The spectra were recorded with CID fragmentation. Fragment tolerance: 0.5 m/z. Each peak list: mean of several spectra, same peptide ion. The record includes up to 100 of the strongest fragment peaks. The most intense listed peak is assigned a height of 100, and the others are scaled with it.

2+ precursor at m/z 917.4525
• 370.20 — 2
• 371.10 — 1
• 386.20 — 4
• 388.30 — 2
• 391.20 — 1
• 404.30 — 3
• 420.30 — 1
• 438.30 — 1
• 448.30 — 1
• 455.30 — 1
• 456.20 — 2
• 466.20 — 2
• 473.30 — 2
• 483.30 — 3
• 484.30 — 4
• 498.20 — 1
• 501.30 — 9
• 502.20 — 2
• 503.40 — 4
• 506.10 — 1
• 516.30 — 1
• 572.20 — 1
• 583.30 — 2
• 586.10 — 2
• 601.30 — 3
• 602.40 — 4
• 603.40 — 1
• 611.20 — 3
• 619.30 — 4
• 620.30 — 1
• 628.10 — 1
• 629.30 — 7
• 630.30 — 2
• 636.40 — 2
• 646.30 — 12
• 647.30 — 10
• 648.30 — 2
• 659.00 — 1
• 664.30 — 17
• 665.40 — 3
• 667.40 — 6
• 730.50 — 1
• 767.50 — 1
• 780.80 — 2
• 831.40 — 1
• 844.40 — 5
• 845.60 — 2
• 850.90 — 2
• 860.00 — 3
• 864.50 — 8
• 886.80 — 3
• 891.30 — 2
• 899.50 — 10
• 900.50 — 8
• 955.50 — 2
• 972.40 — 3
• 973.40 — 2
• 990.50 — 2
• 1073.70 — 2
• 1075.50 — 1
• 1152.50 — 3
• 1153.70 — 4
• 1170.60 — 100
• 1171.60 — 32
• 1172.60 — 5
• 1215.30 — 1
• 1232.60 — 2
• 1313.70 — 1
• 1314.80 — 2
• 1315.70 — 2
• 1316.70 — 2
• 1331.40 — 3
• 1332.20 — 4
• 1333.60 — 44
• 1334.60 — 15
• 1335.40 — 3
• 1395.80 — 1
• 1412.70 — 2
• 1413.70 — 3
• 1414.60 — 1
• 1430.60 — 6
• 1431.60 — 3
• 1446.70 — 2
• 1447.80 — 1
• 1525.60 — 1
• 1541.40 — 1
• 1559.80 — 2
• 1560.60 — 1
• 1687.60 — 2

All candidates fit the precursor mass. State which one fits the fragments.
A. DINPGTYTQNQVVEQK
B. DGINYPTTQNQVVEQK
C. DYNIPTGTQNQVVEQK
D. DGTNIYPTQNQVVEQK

Selected: D, DGTNIYPTQNQVVEQK. Counting the matched b and y ions gives 15 for A, 16 for B, 16 for C and 24 for D.

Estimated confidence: very strong
What each peak is: 404.30 (y3), 503.40 (y4), 602.40 (y5), 1073.70 (y9), 1170.60 (y10), 1333.60 (y11), 667.40 (y11 2+), 1446.70 (y12), 860.00 (y15 2+), 501.30 (b5), 664.30 (b6), 1430.60 (b13), 1559.80 (b14), 386.20 (y3-H2O), 1152.50 (y10-H2O), 1153.70 (y10-NH3), 1316.70 (y11-NH3), 483.30 (b5-H2O), 484.30 (b5-NH3), 646.30 (b6-H2O), 1412.70 (b13-H2O), 1413.70 (b13-NH3), 502.20 (b5 isotope), 603.40 (y5 isotope), 665.40 (b6 isotope), 1171.60 (y10 isotope), 1334.60 (y11 isotope), 1414.60 (b13-NH3 isotope), 1431.60 (b13 isotope), 1447.80 (y12 isotope)